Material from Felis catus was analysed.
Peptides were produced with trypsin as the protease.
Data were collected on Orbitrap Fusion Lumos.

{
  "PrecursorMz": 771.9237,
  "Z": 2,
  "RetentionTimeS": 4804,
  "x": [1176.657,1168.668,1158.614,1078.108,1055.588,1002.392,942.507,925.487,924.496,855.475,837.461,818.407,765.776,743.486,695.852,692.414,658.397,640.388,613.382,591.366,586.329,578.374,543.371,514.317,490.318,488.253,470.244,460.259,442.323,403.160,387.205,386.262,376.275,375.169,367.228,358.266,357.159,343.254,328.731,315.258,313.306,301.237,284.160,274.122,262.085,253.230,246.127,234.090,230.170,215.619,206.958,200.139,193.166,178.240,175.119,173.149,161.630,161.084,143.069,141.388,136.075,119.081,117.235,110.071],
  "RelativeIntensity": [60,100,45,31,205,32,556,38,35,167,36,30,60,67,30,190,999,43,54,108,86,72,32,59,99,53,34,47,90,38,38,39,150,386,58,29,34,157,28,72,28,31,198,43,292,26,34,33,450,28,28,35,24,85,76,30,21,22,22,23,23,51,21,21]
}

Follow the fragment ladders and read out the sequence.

Given a precursor m/z of 771.9237 and a charge of 2+, the neutral mass equals 1541.833 Da.

Stepping through the y ions from the C-terminus, beginning from water plus a proton (19.018):
y1 376.275: +357.257 = K(+229.16)
y2 490.318: +114.043 = N
y3 591.366: +101.048 = T
y4 692.414: +101.048 = T
y5 855.475: +163.061 = Y
y6 942.507: +87.032 = S
y7 1055.588: +113.081 = L/I
y8 1168.668: +113.080 = L/I
MH+ exceeds the last y ion by 374.17, corresponding to a gap (residues unknown)

Reading the b ions from the N-terminus, with a proton (1.007) as the start:
b2 262.085: +261.078 = a gap that could be C(+57.02) + T, or M(+15.99) + N
b3 375.169: +113.084 = L/I
b4 488.253: +113.084 = L/I

What the steps support is <gap 261.078>LLLSYTTNK[+229.1629]; they leave the rest open. L stands for leucine or isoleucine, which have the same mass.

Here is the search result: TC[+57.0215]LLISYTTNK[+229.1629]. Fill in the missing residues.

The gap of 261.078 is TC[+57.0215], calculated 261.078.
Calculated mass 1541.833 Da; observed 1541.833 Da.

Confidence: very strong
Peak annotations: [(136.075, "imm. Y"), (230.170, "whole tag"), (234.090, "a2"), (246.127, "internal-C[+57.0215]L-CO"), (262.085, "b2"), (274.122, "internal-C[+57.0215]L"), (357.159, "b3-H2O"), (358.266, "y1-H2O"), (375.169, "b3"), (376.275, "y1"), (387.205, "internal-C[+57.0215]LL"), (460.259, "a4"), (470.244, "b4-H2O"), (488.253, "b4"), (490.318, "y2"), (591.366, "y3"), (692.414, "y4"), (837.461, "y5-H2O"), (855.475, "y5"), (924.496, "y6-H2O"), (925.487, "y6-NH3"), (942.507, "y6"), (1055.588, "y7"), (1168.668, "y8")]